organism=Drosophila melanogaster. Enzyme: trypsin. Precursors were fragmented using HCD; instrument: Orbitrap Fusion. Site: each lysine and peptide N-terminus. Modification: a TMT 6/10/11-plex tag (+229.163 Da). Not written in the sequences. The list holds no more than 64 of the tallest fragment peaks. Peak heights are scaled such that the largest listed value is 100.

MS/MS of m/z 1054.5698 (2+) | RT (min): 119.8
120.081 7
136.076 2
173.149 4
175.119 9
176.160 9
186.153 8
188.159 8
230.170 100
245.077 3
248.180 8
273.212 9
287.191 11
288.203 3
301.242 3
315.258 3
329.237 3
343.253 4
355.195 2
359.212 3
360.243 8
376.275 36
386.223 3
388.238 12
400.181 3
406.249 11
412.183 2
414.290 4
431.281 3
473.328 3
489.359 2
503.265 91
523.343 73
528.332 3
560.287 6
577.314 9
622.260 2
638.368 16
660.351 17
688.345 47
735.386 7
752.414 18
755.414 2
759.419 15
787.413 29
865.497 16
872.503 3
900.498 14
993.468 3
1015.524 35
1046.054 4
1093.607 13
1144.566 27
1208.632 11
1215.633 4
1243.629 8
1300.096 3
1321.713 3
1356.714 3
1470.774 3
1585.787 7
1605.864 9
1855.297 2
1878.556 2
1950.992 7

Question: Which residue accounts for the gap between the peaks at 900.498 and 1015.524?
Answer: The gap comes to 115.026. The residue that fits is aspartate (D), residue mass 115.027.

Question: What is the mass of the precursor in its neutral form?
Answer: Subtract 1.00728 from the m/z and multiply the result by 2: 2107.125 Da.

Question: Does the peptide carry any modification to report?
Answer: No.

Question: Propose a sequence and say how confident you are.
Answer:
1. GTDGQVIDEVINDFK (very strong)

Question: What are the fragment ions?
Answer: y1 (376.275), y2 (523.343), y3 (638.368), y4 (752.414), y5 (865.497), y7 (1093.607), y8 (1208.632), y9 (1321.713), y12 (1605.864), b1 (287.191), b2 (388.238), b3 (503.265), b4 (560.287), b5 (688.345), b6 (787.413), b7 (900.498), b8 (1015.524), b9 (1144.566), b10 (1243.629), b11 (1356.714), b12 (1470.774), b13 (1585.787), y4-17 (735.386), a2 (360.243), a5 (660.351), a6 (759.419), a7 (872.503), a10 (1215.633), p-17(2+) (1046.054), int(DE) (245.077), int(DGQV) (400.181), F immonium (120.081), tag ion (230.170)

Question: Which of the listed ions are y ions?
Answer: y1, y2, y3, y4, y5, y7, y8, y9 and y12.

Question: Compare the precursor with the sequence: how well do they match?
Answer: The calculated m/z equals 1054.5674; accordingly, the error equals +2.3 ppm.